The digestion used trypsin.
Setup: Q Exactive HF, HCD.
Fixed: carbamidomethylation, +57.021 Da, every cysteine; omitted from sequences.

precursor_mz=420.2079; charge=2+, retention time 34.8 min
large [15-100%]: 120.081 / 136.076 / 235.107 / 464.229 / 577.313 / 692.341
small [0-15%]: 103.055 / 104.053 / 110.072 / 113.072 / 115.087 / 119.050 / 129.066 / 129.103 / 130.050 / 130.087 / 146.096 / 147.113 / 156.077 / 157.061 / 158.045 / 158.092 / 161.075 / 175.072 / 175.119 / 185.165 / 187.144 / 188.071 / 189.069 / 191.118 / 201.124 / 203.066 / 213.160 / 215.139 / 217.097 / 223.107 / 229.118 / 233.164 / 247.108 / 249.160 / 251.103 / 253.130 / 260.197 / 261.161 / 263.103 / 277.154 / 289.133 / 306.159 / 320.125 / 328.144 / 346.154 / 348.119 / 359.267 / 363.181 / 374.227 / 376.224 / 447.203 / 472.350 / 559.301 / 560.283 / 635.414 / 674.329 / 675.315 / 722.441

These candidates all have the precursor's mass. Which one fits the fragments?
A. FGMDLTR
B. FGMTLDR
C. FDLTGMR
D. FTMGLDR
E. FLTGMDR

Best fit: C
Match counts for b and y ions: 2 for A, 2 for B, 7 for C, 2 for D and 3 for E.

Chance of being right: 99%
Peaks accounted for:
ion	m/z
imm. M	104.053
imm. F	120.081
y1-NH3	158.092
int GM-CO	161.075
y1	175.119
int LT-CO	187.144
int GM	189.069
int DL-CO	201.124
int LT	215.139
int DL	229.118
a2	235.107
b2	263.103
y2-NH3	289.133
y2	306.159
y3-NH3	346.154
y3	363.181
y4-NH3	447.203
y4	464.229
y5-H2O	559.301
y5-NH3	560.283
y5	577.313
y6-H2O	674.329
y6-NH3	675.315
y6	692.341